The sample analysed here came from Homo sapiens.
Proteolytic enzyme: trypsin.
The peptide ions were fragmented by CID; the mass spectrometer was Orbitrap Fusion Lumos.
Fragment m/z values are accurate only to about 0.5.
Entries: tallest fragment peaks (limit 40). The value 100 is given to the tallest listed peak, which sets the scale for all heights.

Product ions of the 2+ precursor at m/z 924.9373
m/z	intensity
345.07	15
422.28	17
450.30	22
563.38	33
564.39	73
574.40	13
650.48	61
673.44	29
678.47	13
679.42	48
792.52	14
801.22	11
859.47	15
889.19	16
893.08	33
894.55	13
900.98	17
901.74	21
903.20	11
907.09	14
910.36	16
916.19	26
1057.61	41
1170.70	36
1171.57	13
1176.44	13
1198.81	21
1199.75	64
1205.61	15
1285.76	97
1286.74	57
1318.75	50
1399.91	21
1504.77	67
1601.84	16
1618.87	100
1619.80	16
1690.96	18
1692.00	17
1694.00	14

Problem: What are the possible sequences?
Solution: (+229.16)-C(+57.02)IAVGESDGSIWNPD
Confidence: almost certain, 99%

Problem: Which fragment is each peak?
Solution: 1618.87 is b(13); 1504.77 is b(12); 1318.75 is b(11); 673.44 is b(4); 916.19 is precursor-H2O^2; 1619.80 is b(13) M+1; 1601.84 is b(13)-NH3; 345.07 is y(3); 1205.61 is b(10); 859.47 is b(6); 1176.44 is y(11); 574.40 is b(3); 903.20 is y(8)